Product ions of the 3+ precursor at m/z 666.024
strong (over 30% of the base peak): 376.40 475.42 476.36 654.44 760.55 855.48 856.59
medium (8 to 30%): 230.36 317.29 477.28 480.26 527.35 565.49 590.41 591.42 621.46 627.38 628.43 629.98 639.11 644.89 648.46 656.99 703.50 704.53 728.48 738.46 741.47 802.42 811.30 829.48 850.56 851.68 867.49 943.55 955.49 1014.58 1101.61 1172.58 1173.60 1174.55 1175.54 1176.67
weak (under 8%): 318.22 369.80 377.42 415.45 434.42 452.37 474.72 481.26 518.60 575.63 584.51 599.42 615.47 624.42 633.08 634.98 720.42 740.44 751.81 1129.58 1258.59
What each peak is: 369.80 = y4++, 376.40 = y1, 377.42 = y1 iso1, 415.45 = b6++, 434.42 = y5++, 527.35 = y6++, 565.49 = b8++, 584.51 = y7++, 615.47 = b4, 624.42 = y3, 629.98 = b9++, 634.98 = y8++, 720.42 = y4-H2O, 728.48 = b5, 738.46 = y4, 760.55 = b11++, 829.48 = b6, 855.48 = y12++, 867.49 = y5, 943.55 = b7, 1129.58 = b8, 1258.59 = b9
Peptide: (+229.16)-GSQLLTNWENM(+15.99)TK(+229.16)
Confidence in the match: almost certain
Not ruled out: -
Chemical formula: C81[13C]8H144N20[15N]2O27S
Theoretical neutral mass: 1995.0501 Da
Intensity explained: 28%
Protein's organism: Saccharomyces cerevisiae
Stretches of unproven order: S2-L4

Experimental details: organism=Saccharomyces cerevisiae. Experimental condition: run type: fraction series; method: TMT 2-plex, multinotch SPS-MS3, Orbitrap Fusion; fraction: super-fraction 11. MS2 resolution: low (0.5 m/z tolerance).